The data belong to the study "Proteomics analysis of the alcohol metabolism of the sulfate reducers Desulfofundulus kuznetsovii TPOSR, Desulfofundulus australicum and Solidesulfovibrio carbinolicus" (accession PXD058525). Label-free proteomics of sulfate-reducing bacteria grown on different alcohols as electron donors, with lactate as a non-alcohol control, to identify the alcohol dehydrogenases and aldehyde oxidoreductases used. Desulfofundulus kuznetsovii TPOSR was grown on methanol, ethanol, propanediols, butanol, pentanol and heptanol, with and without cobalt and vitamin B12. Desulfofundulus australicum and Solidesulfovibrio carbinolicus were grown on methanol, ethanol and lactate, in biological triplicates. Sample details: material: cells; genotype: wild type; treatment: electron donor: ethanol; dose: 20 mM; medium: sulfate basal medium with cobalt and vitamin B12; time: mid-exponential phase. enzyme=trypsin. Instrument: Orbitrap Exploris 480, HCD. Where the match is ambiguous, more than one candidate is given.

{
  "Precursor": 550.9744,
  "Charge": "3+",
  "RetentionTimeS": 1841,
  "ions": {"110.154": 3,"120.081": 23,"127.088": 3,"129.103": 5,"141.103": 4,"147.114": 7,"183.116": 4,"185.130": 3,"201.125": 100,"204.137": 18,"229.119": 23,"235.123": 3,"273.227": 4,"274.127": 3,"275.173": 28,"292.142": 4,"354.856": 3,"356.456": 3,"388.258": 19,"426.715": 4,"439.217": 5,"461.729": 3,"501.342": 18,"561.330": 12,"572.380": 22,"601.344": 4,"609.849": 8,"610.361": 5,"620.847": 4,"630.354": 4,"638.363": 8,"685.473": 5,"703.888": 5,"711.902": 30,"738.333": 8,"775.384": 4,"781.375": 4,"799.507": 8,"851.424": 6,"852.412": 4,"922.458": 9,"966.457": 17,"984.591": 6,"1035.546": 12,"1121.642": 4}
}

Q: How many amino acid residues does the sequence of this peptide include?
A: Residue count: 16.

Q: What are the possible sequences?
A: DLFGPHNANIALIAGK
Assignment confidence: secure

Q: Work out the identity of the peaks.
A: 147.114 y1 | 204.137 y2 | 275.173 y3 | 388.258 y4 | 501.342 y5 | 572.380 y6 | 685.473 y7 | 799.507 y8 | 984.591 y10 | 1121.642 y11 | 561.330 y11++ | 609.849 y12++ | 638.363 y13++ | 711.902 y14++ | 229.119 b2 | 781.375 b7 | 852.412 b8 | 966.457 b9 | 129.103 y1-H2O | 601.344 y12-NH3++ | 201.125 a2 | 185.130 int. IA | 292.142 int. GPH | 120.081 immonium F

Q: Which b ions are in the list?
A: b2, b7, b8 and b9.